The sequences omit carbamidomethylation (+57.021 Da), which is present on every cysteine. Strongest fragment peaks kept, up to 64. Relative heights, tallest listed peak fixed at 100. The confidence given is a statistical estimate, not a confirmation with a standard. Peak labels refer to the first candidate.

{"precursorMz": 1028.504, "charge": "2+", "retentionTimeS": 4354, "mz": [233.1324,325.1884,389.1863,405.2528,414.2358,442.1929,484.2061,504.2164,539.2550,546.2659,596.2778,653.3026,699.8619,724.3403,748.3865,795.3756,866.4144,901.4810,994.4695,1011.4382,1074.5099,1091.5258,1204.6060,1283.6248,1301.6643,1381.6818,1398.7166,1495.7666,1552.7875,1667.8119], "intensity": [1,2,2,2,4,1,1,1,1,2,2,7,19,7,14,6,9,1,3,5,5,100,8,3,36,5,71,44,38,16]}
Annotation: 539.2550 [y5]; 596.2778 [y6]; 653.3026 [y7]; 724.3403 [y8]; 795.3756 [y9]; 866.4144 [y10]; 994.4695 [y11]; 1091.5258 [y12]; 546.2659 [y12^2+]; 1204.6060 [y13]; 1301.6643 [y14]; 1398.7166 [y15]; 699.8619 [y15^2+]; 1495.7666 [y16]; 748.3865 [y16^2+]; 1552.7875 [y17]; 1667.8119 [y18]; 389.1863 [b3]; 504.2164 [b4]; 1074.5099 [y12-NH3]; 1381.6818 [y15-NH3]; 325.1884 [b3-CH4SO]; 901.4810 [b9-CH4SO]; 233.1324 [a2]; 405.2528 [int PPPL]
Interpretation: M(ox)LQDGPPPLPQAAAGGGSGYR - 99%
PTMs: oxidation on M1 | Chemical formula: C88H138N26O29S | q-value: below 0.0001 | Taxon: Toxoplasma gondii | Observed mass: 2054.993 Da

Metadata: Species in the dataset: Homo sapiens and Toxoplasma gondii RH. Experimental condition: strain: RH AP2XII-1 mAID / AP2XI-2 mAID; material: infected human foreskin fibroblast cells; genotype: AP2XII-1 and AP2XI-2 conditional double knockdown (auxin-inducible degron); treatment: indole-3-acetic acid (AP2 depletion); time: 48 h; medium: DMEM with 10% fetal bovine serum. enzyme=trypsin. Instrument of acquisition: Q Exactive HF.